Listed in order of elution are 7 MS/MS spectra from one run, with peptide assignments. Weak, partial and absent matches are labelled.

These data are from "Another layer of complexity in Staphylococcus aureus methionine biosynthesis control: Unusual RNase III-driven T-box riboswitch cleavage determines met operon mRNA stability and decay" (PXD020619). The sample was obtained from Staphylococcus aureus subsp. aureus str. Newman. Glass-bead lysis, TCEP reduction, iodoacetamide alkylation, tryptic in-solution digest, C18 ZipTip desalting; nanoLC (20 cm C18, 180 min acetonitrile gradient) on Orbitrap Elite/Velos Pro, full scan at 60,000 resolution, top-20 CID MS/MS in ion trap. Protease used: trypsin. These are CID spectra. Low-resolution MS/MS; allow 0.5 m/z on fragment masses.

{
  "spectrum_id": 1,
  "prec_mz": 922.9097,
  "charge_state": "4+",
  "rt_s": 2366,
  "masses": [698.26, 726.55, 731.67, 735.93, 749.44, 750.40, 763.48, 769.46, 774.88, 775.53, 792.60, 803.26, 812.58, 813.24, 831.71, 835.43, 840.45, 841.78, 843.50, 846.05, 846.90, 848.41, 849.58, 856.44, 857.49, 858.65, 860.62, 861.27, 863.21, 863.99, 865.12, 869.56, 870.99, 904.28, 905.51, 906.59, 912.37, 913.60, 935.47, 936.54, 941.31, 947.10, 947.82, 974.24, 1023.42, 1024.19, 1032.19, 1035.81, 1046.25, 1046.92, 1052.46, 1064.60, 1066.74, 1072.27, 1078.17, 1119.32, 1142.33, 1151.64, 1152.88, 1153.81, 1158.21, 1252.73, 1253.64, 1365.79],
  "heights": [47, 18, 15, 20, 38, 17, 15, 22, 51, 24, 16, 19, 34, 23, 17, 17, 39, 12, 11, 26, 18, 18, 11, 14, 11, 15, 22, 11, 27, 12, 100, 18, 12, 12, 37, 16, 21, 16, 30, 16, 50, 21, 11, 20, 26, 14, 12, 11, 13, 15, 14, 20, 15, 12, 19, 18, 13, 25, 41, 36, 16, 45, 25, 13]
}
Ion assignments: [(749.44, "y7"), (848.41, "y8"), (935.47, "y9"), (1064.60, "y10"), (1151.64, "y11"), (1252.73, "y12"), (1365.79, "y13"), (1158.21, "y21^2"), (843.50, "b7"), (774.88, "b20^3"), (812.58, "b21^3"), (1152.88, "y31^3 or b20-H2O^2"), (750.40, "y7 iso1"), (849.58, "y8 iso1"), (936.54, "y9 iso1"), (1253.64, "y12 iso1")]
Likeliest peptide: TEPQHHIGNQTESNHDEDHDITSESVESAESVK via the M+2 peak, 0.80; else TEPQHHIGN(+0.98)QTESNHDEDHDITSESVESAESVK via the M+1 peak, 0.10; else TEPQHHIGNQTESN(+0.98)HDEDHDITSESVESAESVK via the M+1 peak, 0.05
Protein: Lysostaphin resistance protein A (lyrA, A0A0H3KA40)

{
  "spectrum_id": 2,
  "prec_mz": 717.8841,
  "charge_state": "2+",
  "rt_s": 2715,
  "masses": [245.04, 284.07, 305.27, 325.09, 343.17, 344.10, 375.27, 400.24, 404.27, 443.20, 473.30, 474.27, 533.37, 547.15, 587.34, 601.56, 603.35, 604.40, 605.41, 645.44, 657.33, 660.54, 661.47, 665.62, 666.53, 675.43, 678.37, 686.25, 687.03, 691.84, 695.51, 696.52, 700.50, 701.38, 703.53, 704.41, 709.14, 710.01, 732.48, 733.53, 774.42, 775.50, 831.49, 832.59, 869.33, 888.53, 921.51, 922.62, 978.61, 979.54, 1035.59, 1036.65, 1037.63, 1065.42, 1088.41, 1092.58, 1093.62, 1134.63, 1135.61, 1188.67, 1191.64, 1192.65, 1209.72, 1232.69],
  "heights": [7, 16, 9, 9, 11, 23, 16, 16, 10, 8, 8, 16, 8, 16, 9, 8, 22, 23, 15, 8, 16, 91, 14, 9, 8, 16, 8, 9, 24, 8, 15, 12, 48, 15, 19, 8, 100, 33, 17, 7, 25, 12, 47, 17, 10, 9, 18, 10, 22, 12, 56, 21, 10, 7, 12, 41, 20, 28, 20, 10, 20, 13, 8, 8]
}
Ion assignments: [(305.27, "y2"), (404.27, "y3"), (533.37, "y4"), (732.48, "y6"), (831.49, "y7"), (978.61, "y8"), (1092.58, "y9"), (547.15, "y9^2"), (1191.64, "y10"), (660.54, "y11^2"), (343.17, "b3"), (703.53, "b6"), (675.43, "a6"), (587.34, "b5-NH3 or y5-NH3"), (604.40, "y5 or b5"), (709.14, "prec-H2O^2"), (704.41, "b6 iso1"), (733.53, "y6 iso1"), (832.59, "y7 iso1"), (979.54, "y8 iso1"), (1093.62, "y9 iso1"), (1192.65, "y10 iso1")]
Likeliest peptide: DKVNFVQAEVTK(+57.02), 0.30; else DKVNFVQAE(+57.02)VTK, 0.20; else DK(+57.02)VNFVQAEVTK, 0.05; else (+57.02)-DKVNFVQAEVTK, 0.05

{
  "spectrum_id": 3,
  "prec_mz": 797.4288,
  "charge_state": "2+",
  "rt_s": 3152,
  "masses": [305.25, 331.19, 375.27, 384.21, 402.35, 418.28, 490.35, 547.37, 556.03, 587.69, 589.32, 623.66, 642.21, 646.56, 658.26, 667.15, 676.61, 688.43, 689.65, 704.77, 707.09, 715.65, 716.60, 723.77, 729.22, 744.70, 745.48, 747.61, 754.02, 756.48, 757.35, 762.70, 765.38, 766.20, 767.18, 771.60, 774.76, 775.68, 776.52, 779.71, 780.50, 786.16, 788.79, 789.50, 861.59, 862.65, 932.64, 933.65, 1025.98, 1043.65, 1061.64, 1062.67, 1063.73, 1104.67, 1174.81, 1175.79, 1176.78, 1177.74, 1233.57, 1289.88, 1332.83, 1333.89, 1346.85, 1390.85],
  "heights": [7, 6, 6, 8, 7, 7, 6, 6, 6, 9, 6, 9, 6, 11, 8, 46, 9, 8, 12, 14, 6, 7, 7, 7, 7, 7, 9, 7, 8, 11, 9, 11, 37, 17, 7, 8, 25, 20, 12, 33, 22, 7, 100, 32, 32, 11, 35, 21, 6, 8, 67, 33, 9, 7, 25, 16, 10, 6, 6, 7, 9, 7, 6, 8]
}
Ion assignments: nothing assigned
Likeliest peptide: not identified

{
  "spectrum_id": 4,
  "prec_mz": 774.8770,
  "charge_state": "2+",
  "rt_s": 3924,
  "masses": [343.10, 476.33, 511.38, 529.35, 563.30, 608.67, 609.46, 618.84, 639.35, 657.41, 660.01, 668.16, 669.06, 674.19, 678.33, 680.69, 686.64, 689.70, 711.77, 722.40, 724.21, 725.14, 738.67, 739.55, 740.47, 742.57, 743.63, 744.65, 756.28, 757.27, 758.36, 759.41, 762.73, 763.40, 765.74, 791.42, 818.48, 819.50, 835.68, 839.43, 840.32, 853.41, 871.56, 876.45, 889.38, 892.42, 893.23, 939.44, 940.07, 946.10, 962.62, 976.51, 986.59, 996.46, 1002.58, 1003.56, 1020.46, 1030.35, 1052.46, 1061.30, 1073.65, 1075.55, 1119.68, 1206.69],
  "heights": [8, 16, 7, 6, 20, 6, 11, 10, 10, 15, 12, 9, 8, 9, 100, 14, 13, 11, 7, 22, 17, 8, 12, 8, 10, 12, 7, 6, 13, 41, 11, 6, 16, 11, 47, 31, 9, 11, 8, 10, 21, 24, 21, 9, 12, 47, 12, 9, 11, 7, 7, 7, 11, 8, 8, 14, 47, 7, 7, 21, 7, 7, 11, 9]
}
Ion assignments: [(476.33, "y4"), (563.30, "y5"), (678.33, "y6"), (791.42, "y7"), (892.42, "y8"), (1020.46, "y9"), (1119.68, "y10"), (1206.69, "y11"), (343.10, "b4"), (529.35, "b6"), (657.41, "b7"), (871.56, "b9"), (986.59, "b10"), (1073.65, "b11"), (1002.58, "y9-H2O"), (1003.56, "y9-NH3"), (511.38, "b6-H2O"), (639.35, "b7-H2O"), (740.47, "b8-H2O"), (853.41, "b9-H2O"), (765.74, "prec-H2O^2"), (893.23, "y8 iso1")]
Likeliest peptide: GIGDSVQTLN(+0.98)SSVDR, 0.99
Calculated monoisotopic mass: 1547.7427 Da; Precursor mass error: -2.1 ppm; Backbone bonds with an ion: 8 of 14; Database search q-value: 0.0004; Protein: UPF0478 protein SAV1739 (SAV1739, Q99TC5); Residues the ladder does not order: G1-D4, S12-R15

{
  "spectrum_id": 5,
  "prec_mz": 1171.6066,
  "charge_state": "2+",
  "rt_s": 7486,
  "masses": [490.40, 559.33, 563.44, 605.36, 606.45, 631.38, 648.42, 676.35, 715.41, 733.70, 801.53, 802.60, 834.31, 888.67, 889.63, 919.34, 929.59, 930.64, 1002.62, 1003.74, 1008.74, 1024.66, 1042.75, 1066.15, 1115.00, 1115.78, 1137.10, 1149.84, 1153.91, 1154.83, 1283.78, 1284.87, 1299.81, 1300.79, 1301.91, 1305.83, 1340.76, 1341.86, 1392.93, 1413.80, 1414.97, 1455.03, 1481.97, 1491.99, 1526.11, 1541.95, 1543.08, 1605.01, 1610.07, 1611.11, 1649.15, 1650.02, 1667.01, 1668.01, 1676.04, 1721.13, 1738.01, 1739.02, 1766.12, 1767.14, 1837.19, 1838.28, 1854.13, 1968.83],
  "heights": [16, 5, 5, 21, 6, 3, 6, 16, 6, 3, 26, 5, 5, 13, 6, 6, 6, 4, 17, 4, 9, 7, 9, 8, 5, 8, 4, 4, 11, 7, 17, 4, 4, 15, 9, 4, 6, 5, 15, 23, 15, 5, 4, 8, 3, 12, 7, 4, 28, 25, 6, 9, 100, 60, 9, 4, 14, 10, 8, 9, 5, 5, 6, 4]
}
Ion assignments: [(490.40, "y4"), (605.36, "y5"), (801.53, "y7"), (888.67, "y8"), (1002.62, "y9"), (1115.78, "y10"), (1300.79, "y12"), (1413.80, "y13"), (1610.07, "y15"), (1667.01, "y16"), (834.31, "y16^2"), (1766.12, "y17"), (1837.19, "y18"), (919.34, "y18^2"), (676.35, "b7"), (929.59, "b10"), (1042.75, "b11"), (1340.76, "b14"), (1455.03, "b15"), (1541.95, "b16"), (1738.01, "b18"), (1283.78, "y12-NH3"), (1650.02, "y16-NH3"), (559.33, "b6-H2O"), (715.41, "b8-H2O"), (1024.66, "b11-H2O"), (1721.13, "b18-NH3"), (648.42, "a7"), (606.45, "y5 iso1"), (889.63, "y8 iso1"), (930.64, "b10 iso1"), (1003.74, "y9 iso1"), (1284.87, "y12-NH3 iso1"), (1301.91, "y12 iso1"), (1341.86, "b14 iso1"), (1414.97, "y13 iso1"), (1543.08, "b16 iso1"), (1611.11, "y15 iso1"), (1668.01, "y16 iso1"), (1739.02, "b18 iso1"), (1767.14, "y17 iso1"), (1838.28, "y18 iso1")]
Likeliest peptide: LGGYDAVGPVLQGLNSPVN(+0.98)DLSR, 0.95
Calculated monoisotopic mass: 2341.1914 Da; Precursor mass error: +3.1 ppm; Backbone bonds with an ion: 12 of 22; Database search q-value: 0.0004; Protein: Phosphate acetyltransferase (pta, P65862); Residues the ladder does not order: L1-D5, P9-V10, Q12-G13, P17-V18, D20-R23

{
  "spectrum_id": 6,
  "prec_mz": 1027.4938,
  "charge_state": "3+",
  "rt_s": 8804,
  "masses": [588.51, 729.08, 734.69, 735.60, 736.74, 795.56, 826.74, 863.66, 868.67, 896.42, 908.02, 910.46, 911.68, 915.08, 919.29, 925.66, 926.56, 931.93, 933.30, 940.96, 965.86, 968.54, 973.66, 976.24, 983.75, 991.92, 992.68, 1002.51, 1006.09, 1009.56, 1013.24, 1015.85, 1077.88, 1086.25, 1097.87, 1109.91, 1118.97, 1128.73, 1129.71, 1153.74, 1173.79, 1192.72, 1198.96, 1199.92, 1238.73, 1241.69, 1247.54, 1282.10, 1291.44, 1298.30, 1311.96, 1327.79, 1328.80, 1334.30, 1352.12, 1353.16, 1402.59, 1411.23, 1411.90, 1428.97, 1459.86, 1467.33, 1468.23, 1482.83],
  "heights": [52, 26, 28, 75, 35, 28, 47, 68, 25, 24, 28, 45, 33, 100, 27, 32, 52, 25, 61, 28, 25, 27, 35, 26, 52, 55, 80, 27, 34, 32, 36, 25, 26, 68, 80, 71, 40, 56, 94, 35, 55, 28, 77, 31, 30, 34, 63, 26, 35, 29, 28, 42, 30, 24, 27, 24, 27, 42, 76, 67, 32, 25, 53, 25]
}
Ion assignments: [(588.51, "y6"), (735.60, "y7"), (863.66, "y8"), (1097.87, "y10"), (1198.96, "y11"), (1327.79, "y12"), (1428.97, "y13"), (1086.25, "y20^2"), (795.56, "b7"), (910.46, "b8"), (1482.83, "b13"), (992.68, "b18^2"), (1109.91, "b20^2"), (1173.79, "b21^2"), (1247.54, "b22^2"), (1411.23, "b26^2"), (868.67, "b16-H2O^2"), (736.74, "y7 iso1"), (1199.92, "y11 iso1"), (1328.80, "y12 iso1")]
Likeliest peptide: GKEN(+0.98)AFFDPNTEMGLTETAYQFTAGVLK, 0.75

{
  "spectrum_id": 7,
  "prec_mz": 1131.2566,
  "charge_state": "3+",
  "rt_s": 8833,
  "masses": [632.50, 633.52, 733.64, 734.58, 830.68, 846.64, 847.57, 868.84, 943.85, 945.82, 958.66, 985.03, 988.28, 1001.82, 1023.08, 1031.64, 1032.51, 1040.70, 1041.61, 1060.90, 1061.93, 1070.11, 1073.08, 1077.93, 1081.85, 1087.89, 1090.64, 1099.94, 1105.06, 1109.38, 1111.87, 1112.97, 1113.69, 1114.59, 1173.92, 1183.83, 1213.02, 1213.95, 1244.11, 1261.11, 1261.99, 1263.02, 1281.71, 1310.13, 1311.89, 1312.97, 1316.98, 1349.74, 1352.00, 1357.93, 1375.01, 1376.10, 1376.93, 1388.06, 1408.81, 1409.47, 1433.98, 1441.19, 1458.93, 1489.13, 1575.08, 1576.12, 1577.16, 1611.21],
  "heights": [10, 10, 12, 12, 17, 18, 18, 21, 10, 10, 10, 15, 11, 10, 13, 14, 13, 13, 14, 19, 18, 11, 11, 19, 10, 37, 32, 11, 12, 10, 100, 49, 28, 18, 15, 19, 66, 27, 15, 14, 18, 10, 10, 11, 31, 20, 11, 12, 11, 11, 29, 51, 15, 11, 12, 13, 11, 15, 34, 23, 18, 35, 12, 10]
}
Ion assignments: [(830.68, "y8"), (943.85, "y9"), (1111.87, "y11"), (1213.02, "y12"), (1311.89, "y13"), (1173.92, "y22^2"), (1352.00, "y25^2"), (1408.81, "y26^2"), (1090.64, "b19^2"), (1281.71, "b23^2"), (1388.06, "b25^2"), (1081.85, "b19-H2O^2"), (1112.97, "y11 iso1"), (1213.95, "y12 iso1"), (1312.97, "y13 iso1")]
Likeliest peptide: EYAIVNLDQLN(+0.98)KFEDGTEVTPALLVESGVVK, 0.50; else EYAIVN(+0.98)LDQLNKFEDGTEVTPALLVESGVVK, 0.15; else EYAIVNLDQ(+0.98)LNKFEDGTEVTPALLVESGVVK, 0.10